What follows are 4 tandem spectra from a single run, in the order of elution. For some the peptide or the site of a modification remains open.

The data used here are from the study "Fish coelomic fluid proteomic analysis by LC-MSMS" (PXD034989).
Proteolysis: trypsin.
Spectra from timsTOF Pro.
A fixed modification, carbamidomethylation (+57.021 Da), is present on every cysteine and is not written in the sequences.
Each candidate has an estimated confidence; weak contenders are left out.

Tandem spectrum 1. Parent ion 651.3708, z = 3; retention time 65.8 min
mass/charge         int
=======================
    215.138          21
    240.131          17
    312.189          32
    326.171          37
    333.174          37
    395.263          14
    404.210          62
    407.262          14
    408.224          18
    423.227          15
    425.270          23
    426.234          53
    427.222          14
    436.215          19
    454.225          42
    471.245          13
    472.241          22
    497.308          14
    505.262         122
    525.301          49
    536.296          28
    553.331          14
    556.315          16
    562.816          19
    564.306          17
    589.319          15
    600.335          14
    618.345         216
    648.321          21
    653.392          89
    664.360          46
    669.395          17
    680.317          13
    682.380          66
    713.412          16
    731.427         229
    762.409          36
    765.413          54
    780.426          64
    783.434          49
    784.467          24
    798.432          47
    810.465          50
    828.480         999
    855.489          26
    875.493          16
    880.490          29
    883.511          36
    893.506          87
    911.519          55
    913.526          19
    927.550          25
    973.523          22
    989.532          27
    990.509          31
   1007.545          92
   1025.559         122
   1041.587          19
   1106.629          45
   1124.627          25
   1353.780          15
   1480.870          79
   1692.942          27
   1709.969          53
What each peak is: y3 = 333.174; y4 = 404.210; y5 = 505.262; y6 = 618.345; y7 = 731.427; y8 = 828.480; y9 = 927.550; y10 = 1041.587; y14 = 1480.870; y16 = 1709.969; y16^2 = 855.489; b4 = 472.241; b5 = 600.335; b7 = 798.432; b8 = 911.519; b9 = 1025.559; b10 = 1124.627; b10^2 = 562.816; b15^2 = 810.465; y7-H2O = 713.412; y16-NH3 = 1692.942; b3-H2O = 326.171; b4-H2O = 454.225; b7-H2O = 780.426; b8-H2O = 893.506; b9-H2O = 1007.545; b10-H2O = 1106.629; a2 = 215.138; PTI internal = 312.189; PTIN internal = 426.234; PTINV internal = 525.301; PLLTAG internal = 553.331
Possible sequences:
* ELTQKPTINVPLLTAGEK (confidence 0.99)

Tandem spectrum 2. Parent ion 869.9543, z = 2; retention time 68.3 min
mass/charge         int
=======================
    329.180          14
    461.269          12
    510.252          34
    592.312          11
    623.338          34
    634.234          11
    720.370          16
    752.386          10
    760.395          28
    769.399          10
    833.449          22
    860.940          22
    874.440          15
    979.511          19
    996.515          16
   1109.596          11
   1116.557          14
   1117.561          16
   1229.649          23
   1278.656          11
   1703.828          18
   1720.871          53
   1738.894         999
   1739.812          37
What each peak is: y4 = 510.252; y5 = 623.338; y6 = 752.386; y8 = 979.511; y11 = 1278.656; b7 = 760.395; b8 = 874.440; b10 = 1116.557; b11 = 1229.649; p-H2O^2 = 860.940; p = 1738.894; b10 isotope = 1117.561
Possible sequences:
* KGQFEAVNLEIFESK (confidence 0.90)

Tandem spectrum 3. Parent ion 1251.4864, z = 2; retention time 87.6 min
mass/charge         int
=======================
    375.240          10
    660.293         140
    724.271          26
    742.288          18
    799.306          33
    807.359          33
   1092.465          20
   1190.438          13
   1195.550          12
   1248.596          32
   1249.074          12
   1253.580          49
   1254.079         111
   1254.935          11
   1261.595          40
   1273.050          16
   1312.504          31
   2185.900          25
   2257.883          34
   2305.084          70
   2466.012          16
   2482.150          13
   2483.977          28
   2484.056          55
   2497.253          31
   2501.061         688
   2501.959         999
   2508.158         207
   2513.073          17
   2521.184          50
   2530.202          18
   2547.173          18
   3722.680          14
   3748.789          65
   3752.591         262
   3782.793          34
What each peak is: y6 = 660.293; y7 = 807.359; y12 = 1312.504; b6 = 742.288; b7 = 799.306; b6-H2O = 724.271; p = 2501.959
Possible sequences:
* NMFDSFGPYMGSDMDFPSEDGR (confidence 0.60)
* none of these (confidence 0.40)

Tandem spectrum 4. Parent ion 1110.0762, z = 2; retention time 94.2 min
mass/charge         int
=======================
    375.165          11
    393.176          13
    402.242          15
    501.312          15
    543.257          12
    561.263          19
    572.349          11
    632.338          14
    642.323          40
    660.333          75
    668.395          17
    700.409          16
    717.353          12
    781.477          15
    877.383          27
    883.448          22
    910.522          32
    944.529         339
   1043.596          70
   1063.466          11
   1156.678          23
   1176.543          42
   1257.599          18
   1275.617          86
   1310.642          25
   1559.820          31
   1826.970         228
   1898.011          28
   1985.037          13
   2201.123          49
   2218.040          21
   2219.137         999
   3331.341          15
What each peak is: y3 = 402.242; y4 = 501.312; y5 = 572.349; y6 = 700.409; y8 = 944.529; y9 = 1043.596; y10 = 1156.678; y13 = 1559.820; y16 = 1826.970; y17 = 1898.011; y18 = 1985.037; b4 = 393.176; b6 = 561.263; b7 = 660.333; b8 = 717.353; b9 = 877.383; b10 = 1063.466; b11 = 1176.543; b12 = 1275.617; b4-H2O = 375.165; b6-H2O = 543.257; b7-H2O = 642.323; b12-H2O = 1257.599; a7 = 632.338; p = 2219.137
Possible sequences:
* FSSAPAVGCWLVPFQAVVQR (confidence 0.99)